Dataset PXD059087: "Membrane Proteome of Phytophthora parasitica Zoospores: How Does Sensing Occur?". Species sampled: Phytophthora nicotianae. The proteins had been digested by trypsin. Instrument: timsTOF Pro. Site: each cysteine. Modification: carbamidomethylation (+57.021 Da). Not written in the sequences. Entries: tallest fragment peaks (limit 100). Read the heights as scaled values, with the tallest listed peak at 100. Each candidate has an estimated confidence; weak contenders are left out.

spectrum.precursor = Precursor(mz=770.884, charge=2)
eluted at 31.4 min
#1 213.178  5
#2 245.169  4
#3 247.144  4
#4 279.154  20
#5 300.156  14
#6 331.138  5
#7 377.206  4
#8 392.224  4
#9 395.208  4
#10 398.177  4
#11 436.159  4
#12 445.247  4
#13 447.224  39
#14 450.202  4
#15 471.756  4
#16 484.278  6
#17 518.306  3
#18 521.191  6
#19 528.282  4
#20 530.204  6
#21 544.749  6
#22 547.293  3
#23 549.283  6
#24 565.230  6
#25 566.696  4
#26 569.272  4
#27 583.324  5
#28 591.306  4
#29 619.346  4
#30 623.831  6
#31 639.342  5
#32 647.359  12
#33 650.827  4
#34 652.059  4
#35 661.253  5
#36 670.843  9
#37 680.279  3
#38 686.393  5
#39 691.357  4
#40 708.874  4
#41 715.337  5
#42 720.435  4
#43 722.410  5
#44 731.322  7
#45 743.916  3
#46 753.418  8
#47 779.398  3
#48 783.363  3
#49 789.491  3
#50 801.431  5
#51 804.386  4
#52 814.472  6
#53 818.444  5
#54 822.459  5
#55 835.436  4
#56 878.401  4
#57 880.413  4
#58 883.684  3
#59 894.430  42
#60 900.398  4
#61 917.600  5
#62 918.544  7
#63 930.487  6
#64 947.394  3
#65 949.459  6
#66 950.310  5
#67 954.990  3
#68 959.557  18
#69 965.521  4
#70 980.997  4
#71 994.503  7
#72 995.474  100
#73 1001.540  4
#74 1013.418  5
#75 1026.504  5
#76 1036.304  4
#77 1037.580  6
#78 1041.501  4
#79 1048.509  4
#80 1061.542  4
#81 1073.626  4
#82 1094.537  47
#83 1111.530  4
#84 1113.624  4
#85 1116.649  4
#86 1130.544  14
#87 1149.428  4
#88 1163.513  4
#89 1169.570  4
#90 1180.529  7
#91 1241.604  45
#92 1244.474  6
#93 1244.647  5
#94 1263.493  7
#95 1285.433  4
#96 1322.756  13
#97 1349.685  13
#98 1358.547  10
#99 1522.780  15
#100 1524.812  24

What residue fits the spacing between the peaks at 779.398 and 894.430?
The residue matching the gap of 115.032 is aspartate (D), residue mass 115.027.

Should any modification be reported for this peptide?
No, nothing to report.

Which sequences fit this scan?
AEVFVTDEDLQFK, 0.99

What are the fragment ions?
300.156 b3
447.224 b4
518.306 y4-NH3
528.282 b5-H2O
670.843 y11++
779.398 y6
894.430 y7
995.474 y8
1094.537 y9
1241.604 y10